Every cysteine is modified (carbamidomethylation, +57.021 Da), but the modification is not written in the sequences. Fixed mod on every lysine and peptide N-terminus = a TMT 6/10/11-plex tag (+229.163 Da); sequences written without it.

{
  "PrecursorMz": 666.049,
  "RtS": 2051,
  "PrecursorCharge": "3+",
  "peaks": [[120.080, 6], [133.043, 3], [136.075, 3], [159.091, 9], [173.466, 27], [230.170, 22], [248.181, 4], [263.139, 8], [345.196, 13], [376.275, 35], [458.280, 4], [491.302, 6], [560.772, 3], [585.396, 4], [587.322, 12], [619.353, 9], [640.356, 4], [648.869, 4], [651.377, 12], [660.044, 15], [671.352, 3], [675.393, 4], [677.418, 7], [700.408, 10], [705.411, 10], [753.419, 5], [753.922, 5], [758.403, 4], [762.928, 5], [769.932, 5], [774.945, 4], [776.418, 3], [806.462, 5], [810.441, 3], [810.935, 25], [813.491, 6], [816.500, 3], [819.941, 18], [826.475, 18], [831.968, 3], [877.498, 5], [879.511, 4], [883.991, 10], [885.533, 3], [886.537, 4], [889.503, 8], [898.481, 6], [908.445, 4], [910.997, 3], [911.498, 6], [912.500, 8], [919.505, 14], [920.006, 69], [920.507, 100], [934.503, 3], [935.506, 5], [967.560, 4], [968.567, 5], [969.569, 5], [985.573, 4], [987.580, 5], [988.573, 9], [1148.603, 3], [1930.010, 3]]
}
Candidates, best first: no peptide assigned
Neutral mass: 1995.125 Da

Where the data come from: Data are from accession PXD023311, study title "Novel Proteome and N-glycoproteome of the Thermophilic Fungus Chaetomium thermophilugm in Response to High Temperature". This one is from Thermochaetoides thermophila. Sample details: strain: CGMCC 3.17990; material: mycelium; medium: CCM medium; time: 3 days growth; temperature: 30, 50 and 55 °C mixed in one TMT set; fraction: 5. Protease: trypsin. For these measurements the instrument was Q Exactive Plus and fragmentation was done by HCD.